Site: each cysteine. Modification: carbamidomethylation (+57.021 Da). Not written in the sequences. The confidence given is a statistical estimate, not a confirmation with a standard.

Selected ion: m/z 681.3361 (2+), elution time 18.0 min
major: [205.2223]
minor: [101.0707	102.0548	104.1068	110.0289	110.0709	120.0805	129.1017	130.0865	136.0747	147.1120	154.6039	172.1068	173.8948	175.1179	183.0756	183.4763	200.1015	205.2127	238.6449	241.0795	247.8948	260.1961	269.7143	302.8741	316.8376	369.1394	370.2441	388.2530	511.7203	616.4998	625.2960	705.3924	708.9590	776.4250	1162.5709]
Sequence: AQEEQAW[+31.9898]VQLK [0.90]
Modified residues: dioxidation on W7; Elemental formula: C59H92N16O21; Monoisotopic mass: 1360.6623 Da; Intensity explained: 35%; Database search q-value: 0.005; Protein's organism: Mus musculus; Measured neutral mass: 1360.658 Da; Stretches of unproven order: A1-Q2, E3-Q5, W7-V8
Peak assignments:
b2: 200.1015
b2-NH3: 183.0756
y1-H2O: 129.1017
y1: 147.1120
y9: 1162.5709
y3: 388.2530
immonium Q: 101.0707
immonium E: 102.0548
y2: 260.1961
y1-NH3: 130.0865
y5: 705.3924
y3-H2O: 370.2441
y6: 776.4250
a2: 172.1068

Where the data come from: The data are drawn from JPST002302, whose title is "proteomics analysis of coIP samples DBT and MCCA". The sample was obtained from Mus musculus. Sample conditions: genotype: wild type; treatment: anti-DBT antibody pull-down. Cleaved with trypsin. Data were collected with HCD fragmentation on Q Exactive.